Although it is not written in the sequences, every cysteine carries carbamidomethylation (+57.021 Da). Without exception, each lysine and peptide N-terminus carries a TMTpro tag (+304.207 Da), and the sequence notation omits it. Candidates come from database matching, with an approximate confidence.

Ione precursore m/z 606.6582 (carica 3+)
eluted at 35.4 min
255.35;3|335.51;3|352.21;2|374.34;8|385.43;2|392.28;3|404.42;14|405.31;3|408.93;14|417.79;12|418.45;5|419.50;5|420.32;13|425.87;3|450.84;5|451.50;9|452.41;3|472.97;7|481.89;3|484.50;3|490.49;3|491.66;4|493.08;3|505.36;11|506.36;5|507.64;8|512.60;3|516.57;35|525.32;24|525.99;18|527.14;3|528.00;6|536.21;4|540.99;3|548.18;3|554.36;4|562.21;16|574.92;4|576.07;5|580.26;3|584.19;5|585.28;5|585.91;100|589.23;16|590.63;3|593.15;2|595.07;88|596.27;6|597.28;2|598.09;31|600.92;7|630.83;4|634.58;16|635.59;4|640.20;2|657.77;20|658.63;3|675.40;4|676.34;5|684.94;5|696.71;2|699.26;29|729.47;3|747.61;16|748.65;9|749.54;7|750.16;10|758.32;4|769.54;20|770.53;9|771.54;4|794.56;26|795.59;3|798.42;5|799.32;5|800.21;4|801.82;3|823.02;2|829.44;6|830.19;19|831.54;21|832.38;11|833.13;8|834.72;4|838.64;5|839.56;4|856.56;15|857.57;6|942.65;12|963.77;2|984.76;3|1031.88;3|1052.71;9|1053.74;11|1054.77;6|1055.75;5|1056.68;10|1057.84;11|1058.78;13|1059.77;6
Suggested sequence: SLEISQSYTTTQR (near certain)
Mods: only the fixed ones
Formula: C71[13C]7H129N19[15N]2O28
Calculated mass: 1816.9491 Da
Precursor error: +2.0 ppm
Bond coverage: 8 of 12
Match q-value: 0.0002
Measured neutral mass: 1816.953 Da
Peak identities: b7-H2O^2+ at 516.57 | b8-H2O^2+ at 598.09 | b7^2+ at 525.32 | y6 at 769.54 | b9^2+ or y11^2+ at 657.77 | b3 at 634.58 | b4 at 747.61 | y7 at 856.56 | y3 at 404.42 | y4 at 505.36 | y6 isotope at 770.53 | b4 isotope at 748.65 | y7 isotope at 857.57 | b3 isotope at 635.59 | b5 at 834.72 | b1 at 392.28 | y3 isotope at 405.31 | y6^2+ at 385.43

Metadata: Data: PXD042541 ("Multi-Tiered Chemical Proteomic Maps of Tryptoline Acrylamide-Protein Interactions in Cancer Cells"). organism=Homo sapiens. Protease: trypsin. Fragmented using CID. The fragment scans are low resolution (about ±0.5 m/z).